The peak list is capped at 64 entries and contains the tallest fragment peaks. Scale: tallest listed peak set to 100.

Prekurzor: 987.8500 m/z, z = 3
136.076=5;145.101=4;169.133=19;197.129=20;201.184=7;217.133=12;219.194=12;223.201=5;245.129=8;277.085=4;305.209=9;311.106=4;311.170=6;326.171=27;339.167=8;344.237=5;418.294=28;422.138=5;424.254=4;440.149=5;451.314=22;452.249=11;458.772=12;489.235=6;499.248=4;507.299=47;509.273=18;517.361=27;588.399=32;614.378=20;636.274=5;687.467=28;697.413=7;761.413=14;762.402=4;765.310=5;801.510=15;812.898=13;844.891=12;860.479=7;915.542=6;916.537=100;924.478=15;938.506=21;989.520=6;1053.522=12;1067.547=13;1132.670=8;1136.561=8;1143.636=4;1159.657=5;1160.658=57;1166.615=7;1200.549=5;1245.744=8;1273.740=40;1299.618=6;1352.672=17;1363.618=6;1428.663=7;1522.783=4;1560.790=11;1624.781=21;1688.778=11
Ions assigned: {"b6": 916.537, "b8": 1160.658, "b9": 1273.740, "b3": 588.399, "b1": 418.294, "b4": 687.467, "internal PVE": 326.171, "b2": 517.361, "y1": 451.314, "y10-CH4SO": 1624.781, "internal PV": 197.129, "y2": 614.378, "internal PV-CO": 169.133, "y4": 924.478, "b5": 801.510, "y3": 761.413, "y10-CH4SO++": 812.898, "y10++": 844.891, "internal PF-CO": 217.133, "y5": 1053.522, "y10": 1688.778, "tag ion": 305.209, "a9": 1245.744, "internal PF": 245.129, "y6-CH4SO": 1136.561, "y4-CH4SO": 860.479, "y3-CH4SO": 697.413, "y8-CH4SO": 1428.663, "y7": 1363.618, "y7-CH4SO": 1299.618, "internal PVEY": 489.235, "y5-CH4SO": 989.520, "internal EYM[Oxidation]": 440.149, "internal EYM[Oxidation]-H2O": 422.138, "internal PVEYM[Oxidation]E": 765.310, "y6": 1200.549, "imm. Y": 136.076, "internal M[Oxidation]E": 277.085, "internal YM[Oxidation]": 311.106, "b8-NH3": 1143.636}
Likeliest peptide: [iTRAQ8plex]-IVAVNDPFIPVEYM[Oxidation]EYM[Oxidation]YK[iTRAQ8plex], probability 99%
Mods: an iTRAQ 8-plex tag on the N-terminus, oxidation on M14, oxidation on M17 and an iTRAQ 8-plex tag on K19
Precursor mass error: +3.9 ppm
Share of listed intensity explained: 73%
Bonds covered: 15 of 18
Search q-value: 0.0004
Protein match: Glyceraldehyde-3-phosphate dehydrogenase (GapC4, Q2TSX2)
Location: 29-47
Organism: Phaeodactylum tricornutum
Order not shown by the fragments: P7-F8, P10-E12

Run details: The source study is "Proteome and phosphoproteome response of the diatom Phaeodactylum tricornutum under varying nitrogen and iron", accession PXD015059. Origin (species): Phaeodactylum tricornutum. Experimental condition: material: cells. Proteolysis: trypsin. The experiment used LTQ Orbitrap Velos as its mass spectrometer.